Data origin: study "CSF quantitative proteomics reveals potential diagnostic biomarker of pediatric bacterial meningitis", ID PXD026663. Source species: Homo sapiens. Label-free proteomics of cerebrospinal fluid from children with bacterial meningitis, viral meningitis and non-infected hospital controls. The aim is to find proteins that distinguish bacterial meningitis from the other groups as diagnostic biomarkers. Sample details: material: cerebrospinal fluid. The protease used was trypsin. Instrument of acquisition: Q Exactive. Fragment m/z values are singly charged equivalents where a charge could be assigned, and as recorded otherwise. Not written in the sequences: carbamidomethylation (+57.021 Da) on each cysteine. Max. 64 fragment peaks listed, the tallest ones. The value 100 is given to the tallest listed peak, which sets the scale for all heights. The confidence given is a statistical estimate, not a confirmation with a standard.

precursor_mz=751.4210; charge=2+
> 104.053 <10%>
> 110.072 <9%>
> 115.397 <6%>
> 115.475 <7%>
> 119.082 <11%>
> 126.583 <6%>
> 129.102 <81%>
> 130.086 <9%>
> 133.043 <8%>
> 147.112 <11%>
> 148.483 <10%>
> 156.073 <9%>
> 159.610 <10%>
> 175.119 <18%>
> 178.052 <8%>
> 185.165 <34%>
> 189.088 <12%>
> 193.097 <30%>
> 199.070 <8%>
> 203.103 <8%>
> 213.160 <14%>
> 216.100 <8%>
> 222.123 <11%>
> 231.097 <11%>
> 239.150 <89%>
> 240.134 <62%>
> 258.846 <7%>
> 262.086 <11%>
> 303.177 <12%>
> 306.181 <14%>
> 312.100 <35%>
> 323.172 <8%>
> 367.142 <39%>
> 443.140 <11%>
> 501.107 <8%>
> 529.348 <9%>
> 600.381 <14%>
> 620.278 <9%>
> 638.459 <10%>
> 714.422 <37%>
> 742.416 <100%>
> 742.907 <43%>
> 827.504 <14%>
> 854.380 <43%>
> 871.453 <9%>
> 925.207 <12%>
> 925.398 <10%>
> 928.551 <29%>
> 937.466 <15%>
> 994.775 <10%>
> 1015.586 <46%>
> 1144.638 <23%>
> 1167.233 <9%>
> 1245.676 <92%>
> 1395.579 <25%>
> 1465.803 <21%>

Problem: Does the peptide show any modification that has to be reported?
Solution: Modifications to report: none.

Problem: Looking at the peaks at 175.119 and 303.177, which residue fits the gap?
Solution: The two peaks differ by 128.058; this matches glutamine (Q), residue mass 128.059.

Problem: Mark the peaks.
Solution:
175.119 → y1
189.088 → internal ST
203.103 → internal TE-CO
231.097 → internal TE
239.150 → b2-H2O
240.134 → b2-NH3
303.177 → y2
529.348 → y4
600.381 → y5
714.422 → y6
742.416 → parent-H2O++
742.907 → parent-NH3++
827.504 → y7
928.551 → y8
1015.586 → y9
1144.638 → y10
1245.676 → y11

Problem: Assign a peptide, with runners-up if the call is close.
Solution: QKTESTLNALLQR, probability 0.99

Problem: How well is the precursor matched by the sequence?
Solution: The calculated m/z comes out at 751.4203, for an error of +1.0 ppm.

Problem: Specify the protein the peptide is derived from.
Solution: Neuronal pentraxin-2 (NPTX2, P47972), residues 196 to 208.

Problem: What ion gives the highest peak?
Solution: What appears at m/z 742.416 is parent-H2O++, namely the whole peptide after loss of water.